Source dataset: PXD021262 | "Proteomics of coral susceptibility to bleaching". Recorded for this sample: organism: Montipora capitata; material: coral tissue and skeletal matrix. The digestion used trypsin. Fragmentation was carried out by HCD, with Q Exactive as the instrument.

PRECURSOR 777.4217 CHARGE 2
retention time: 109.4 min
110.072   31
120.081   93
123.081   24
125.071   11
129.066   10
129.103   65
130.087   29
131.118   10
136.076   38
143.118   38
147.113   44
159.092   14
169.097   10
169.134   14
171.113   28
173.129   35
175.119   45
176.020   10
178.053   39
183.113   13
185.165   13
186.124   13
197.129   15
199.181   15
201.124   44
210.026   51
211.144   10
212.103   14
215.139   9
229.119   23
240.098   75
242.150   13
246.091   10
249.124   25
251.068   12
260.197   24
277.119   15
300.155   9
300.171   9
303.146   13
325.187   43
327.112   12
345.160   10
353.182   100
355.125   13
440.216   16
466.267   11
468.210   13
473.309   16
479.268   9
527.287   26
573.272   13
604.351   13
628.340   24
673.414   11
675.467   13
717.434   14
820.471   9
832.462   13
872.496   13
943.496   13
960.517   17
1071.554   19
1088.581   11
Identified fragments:
353.182 → b3
240.098 → b2
129.103 → y1-H2O
147.113 → y1
325.187 → a3
130.087 → y1-NH3
260.197 → y2
1071.554 → y9-NH3
960.517 → y8
473.309 → y4
717.434 → y6
212.103 → a2
943.496 → y8-NH3
832.462 → y7
604.351 → y5
466.267 → b4
1088.581 → y9
345.160 → MNV internal
Proposed peptide: [Gln->pyro-Glu]-QQLLQQDLMNVLK (very high)
Chemical formula: C68H116N18O21S
Theoretical neutral mass: 1552.8283 Da
Precursor error: +0.3 ppm
Explained intensity: 36%
Bond coverage: 10 of 12
Precursor neutral mass: 1552.829 Da
Order not shown by the fragments: Q1-Q2, N10-V11